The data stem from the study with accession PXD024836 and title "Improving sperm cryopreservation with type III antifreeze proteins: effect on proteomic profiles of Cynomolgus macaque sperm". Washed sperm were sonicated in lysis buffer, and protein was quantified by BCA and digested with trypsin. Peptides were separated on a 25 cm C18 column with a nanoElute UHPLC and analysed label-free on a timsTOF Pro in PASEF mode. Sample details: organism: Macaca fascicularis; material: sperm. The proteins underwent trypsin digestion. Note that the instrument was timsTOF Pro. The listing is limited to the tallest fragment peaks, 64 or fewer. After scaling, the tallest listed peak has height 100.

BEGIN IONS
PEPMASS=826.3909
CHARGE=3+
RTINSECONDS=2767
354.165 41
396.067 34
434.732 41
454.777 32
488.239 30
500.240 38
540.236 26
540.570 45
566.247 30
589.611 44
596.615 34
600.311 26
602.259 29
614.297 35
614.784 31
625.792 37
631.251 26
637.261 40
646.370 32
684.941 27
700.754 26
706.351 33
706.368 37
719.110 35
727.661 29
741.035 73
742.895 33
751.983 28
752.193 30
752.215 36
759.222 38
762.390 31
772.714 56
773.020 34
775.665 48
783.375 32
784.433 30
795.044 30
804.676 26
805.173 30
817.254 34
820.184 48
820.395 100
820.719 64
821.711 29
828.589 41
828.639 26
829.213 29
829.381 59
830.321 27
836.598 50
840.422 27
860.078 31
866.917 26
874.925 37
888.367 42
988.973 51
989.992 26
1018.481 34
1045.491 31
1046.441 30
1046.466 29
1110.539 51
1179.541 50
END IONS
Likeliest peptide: EELEEVAHELAETEHENTVLR
Estimated confidence: very likely
Backbone bonds with an ion: 7 of 20; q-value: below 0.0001; Stretches of unproven order: E2-E4, E5-V6, A7-E9, E12-E14, H15-R21
Fragment annotation:
ion	m/z
b3-H2O	354.17
y7^2+	434.73
y10^2+	614.30
b11^2+	625.79
y12^2+	706.35
y20^3+	783.38
precursor-H2O^3+	820.40
precursor-NH3^3+	820.72
y15^2+	874.93
y17^2+	988.97
b10	1179.54